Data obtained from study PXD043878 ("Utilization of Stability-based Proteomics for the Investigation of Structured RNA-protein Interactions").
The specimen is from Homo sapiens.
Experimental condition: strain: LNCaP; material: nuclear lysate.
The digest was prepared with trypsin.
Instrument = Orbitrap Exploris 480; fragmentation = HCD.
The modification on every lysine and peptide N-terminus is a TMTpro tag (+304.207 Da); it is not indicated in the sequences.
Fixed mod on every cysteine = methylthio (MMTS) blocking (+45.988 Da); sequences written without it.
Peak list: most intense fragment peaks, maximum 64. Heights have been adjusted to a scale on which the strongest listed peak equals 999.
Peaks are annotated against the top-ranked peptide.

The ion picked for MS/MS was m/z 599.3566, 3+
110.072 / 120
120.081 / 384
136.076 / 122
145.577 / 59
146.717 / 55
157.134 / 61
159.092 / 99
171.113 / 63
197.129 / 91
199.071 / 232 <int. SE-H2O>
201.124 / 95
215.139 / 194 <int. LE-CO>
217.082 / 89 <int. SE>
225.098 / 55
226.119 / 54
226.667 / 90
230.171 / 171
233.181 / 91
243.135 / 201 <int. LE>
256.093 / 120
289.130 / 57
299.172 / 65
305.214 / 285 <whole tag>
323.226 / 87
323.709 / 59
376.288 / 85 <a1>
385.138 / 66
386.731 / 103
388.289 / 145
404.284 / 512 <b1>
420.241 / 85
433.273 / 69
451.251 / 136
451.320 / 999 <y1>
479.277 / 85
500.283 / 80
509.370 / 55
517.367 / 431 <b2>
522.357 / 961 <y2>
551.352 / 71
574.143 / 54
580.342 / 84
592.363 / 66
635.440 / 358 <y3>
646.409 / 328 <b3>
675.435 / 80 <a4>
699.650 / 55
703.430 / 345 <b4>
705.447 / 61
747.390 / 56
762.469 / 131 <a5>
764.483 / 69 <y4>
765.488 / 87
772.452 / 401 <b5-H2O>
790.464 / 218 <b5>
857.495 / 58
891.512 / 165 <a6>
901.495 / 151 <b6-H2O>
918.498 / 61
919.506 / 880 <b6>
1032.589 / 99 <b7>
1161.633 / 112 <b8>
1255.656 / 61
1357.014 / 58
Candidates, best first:
#1 VLEGSELELAK - 0.99
Monoisotopic mass: 1795.0588 Da
Precursor mass error: -6.0 ppm
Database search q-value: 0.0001
Precursor neutral mass: 1795.048 Da
Residues the ladder does not order: none